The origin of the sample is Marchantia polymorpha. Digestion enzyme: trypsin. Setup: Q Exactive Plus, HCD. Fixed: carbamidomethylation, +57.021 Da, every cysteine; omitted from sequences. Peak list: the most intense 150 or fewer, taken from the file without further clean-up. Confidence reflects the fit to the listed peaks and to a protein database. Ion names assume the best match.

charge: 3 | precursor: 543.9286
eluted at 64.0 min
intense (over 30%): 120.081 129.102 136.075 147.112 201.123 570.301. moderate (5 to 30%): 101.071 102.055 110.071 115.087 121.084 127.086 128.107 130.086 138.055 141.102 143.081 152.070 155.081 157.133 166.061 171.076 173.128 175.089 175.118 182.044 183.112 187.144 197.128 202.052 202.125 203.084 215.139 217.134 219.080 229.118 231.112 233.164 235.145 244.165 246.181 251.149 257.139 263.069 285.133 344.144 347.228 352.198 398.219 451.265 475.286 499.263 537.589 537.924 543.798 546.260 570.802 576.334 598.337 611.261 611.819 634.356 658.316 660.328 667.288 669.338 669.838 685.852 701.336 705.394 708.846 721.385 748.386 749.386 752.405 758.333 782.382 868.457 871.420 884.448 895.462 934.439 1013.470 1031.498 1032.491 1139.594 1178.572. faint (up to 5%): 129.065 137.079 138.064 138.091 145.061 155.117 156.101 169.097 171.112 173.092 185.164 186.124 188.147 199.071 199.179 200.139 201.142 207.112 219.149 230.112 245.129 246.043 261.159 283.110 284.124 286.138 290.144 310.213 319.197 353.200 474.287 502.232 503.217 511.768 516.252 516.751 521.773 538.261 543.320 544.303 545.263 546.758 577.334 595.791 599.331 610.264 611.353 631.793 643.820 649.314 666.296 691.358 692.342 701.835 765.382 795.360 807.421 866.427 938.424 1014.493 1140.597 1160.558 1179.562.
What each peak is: 102.06 is imm E | 110.07 is imm H | 120.08 is imm F | 121.08 is imm F isotope | 129.10 is y1-H2O | 130.09 is y1-NH3 | 147.11 is y1 | 173.13 is y3++ | 201.12 is a2 | 202.13 is a2 isotope | 229.12 is b2 | 246.18 is y2 | 344.14 is b3 | 474.29 is y4 | 521.77 is y8++ | 537.92 is precursor-H2O+++ | 538.26 is precursor-H2O+++ isotope | 570.30 is y9++ | 570.80 is y9++ isotope | 611.35 is y5 | 611.82 is y10-CH4SO++ | 643.82 is y10++ | 669.34 is y11-CH4SO++ | 669.84 is y11-CH4SO++ isotope | 701.34 is y11++ | 701.84 is y11++ isotope | 795.36 is internal PFFHHE | 1139.59 is y9 | 1140.60 is y9 isotope
Possible sequences:
1. DLDM(+15.99)PFFHHEVVK [0.99]
PTMs: oxidation on M4; Monoisotopic mass: 1628.7657 Da; Intensity explained: 34%; Cleavages seen: 9 of 12; From protein: MI domain-containing protein (AXG93_4343s1630, A0A176VVE9); Precursor neutral mass: 1628.764 Da; Order not shown by the fragments: D1-L2, F6-H8